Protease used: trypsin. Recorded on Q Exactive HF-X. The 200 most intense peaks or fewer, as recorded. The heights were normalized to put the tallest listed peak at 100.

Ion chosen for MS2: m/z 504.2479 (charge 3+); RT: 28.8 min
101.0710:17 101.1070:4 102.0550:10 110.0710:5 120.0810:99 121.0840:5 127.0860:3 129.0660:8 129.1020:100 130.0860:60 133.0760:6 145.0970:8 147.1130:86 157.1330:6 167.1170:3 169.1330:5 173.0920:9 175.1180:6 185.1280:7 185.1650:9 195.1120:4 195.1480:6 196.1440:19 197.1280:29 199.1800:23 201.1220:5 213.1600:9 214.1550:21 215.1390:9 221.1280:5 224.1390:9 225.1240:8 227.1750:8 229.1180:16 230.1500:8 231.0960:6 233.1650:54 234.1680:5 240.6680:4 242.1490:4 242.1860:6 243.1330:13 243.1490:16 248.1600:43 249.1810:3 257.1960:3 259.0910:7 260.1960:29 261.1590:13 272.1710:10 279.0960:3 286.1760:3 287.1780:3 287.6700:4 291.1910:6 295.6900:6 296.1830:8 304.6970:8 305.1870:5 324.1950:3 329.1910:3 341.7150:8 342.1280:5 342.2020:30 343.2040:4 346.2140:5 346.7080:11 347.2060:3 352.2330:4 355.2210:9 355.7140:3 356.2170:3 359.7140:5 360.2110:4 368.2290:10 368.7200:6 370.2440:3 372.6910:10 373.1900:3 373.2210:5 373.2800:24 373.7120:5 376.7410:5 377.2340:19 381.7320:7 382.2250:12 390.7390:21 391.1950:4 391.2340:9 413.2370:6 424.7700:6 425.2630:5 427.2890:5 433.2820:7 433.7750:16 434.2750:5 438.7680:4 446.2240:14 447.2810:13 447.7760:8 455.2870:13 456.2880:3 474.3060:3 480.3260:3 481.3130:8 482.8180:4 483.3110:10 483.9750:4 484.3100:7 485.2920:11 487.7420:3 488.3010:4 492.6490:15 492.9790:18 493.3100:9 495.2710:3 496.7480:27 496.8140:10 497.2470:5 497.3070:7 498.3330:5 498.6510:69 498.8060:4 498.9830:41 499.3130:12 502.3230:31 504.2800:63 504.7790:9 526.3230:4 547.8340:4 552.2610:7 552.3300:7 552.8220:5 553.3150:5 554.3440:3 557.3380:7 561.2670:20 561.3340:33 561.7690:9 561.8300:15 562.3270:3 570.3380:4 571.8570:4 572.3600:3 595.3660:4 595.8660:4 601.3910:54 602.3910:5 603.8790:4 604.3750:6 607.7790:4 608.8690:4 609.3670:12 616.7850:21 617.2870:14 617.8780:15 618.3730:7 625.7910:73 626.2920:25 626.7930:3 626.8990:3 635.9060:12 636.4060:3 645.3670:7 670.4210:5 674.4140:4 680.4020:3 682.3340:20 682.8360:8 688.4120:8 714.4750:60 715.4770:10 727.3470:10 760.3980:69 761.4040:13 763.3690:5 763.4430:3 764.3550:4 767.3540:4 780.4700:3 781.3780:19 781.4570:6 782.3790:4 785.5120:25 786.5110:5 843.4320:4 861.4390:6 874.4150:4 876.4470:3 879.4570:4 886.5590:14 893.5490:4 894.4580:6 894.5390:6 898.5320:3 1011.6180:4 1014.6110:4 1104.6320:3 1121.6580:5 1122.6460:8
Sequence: FLEETFGSDGRPR
Match probability: 99%
Could also be: none found
Calculated mass: 1509.7212 Da | Explained intensity: 21% | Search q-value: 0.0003 | Observed mass: 1509.722 Da | Stretches of unproven order: G7-D9, G10-R11
Fragment annotation: y(1) (175.1180), y(2) (272.1710), y(4) (485.2920), y(4)^2+ (243.1490), y(7)^2+ (372.6910), y(8)^2+ (446.2240), y(9)^2+ (496.7480), y(10)^2+ (561.2670), y(11)^2+ (625.7910), y(12)^2+ (682.3340), b(2) (261.1590), b(6) (767.3540), y(7)-17 (727.3470), y(8)-17 (874.4150), y(9)-18^2+ (487.7420), y(10)-18^2+ (552.2610), y(11)-18^2+ (616.7850), a(2) (233.1650), E immonium (102.0550), F immonium (120.0810), F immonium 13C (121.0840), a(2) 13C (234.1680), y(7)^2+ 13C (373.1900), y(9)^2+ 13C (497.2470), y(10)^2+ 13C (561.7690), y(11)-18^2+ 13C (617.2870), y(11)^2+ 13C (626.2920), y(11)^2+ 13C2 (626.7930), y(12)^2+ 13C (682.8360)
Likely co-fragmented peptide: QIKKQTALVELLK, 3+, precursor 504.66. Ions: y(1) (147.1130), b(2) (242.1490), y(2) (260.1960), b(3) (370.2440), y(3) (373.2800), y(4) (502.3230), y(5) (601.3910), y(6) (714.4750), y(7) (785.5120), y(8) (886.5590), y(9) (1014.6110)